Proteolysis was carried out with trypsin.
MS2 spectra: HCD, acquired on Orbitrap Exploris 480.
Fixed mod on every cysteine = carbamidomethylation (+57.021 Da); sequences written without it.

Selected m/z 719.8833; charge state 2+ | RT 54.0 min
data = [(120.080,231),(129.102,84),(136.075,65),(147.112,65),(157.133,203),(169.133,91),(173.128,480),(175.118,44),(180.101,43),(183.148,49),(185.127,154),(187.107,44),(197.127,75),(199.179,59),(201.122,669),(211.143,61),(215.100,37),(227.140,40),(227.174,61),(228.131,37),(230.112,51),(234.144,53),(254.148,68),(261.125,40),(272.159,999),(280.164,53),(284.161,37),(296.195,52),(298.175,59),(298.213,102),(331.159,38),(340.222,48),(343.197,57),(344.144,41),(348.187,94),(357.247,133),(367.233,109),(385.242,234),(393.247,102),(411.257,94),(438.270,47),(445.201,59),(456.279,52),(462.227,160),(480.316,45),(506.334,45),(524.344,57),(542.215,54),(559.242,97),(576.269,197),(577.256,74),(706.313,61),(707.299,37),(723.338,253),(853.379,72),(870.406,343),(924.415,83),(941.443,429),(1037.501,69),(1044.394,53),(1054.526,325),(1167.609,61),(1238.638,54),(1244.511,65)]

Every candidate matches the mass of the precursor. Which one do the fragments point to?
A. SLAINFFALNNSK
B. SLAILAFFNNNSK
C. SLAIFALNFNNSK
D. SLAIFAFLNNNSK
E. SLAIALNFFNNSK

Final answer: B, SLAILAFFNNNSK. Totals of matched b and y ions: 10 for A, 14 for B, 11 for C, 11 for D and 12 for E.

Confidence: 99%
Explained peaks: 120.080: imm(F), 129.102: y1-H2O, 147.112: y1, 157.133: int(LA-CO), 173.128: a2, 185.127: int(LA), 199.179: int(IL-CO), 201.122: b2, 227.174: int(IL), 234.144: y2, 254.148: b3-H2O, 272.159: b3, 298.213: int(LAI), 331.159: y3-NH3, 348.187: y3, 357.247: a4, 367.233: b4-H2O, 385.242: b4, 445.201: y4-NH3, 462.227: y4, 480.316: b5-H2O, 559.242: y5-NH3, 576.269: y5, 706.313: y6-NH3, 723.338: y6, 853.379: y7-NH3, 870.406: y7, 924.415: y8-NH3, 941.443: y8, 1037.501: y9-NH3, 1054.526: y9, 1167.609: y10, 1238.638: y11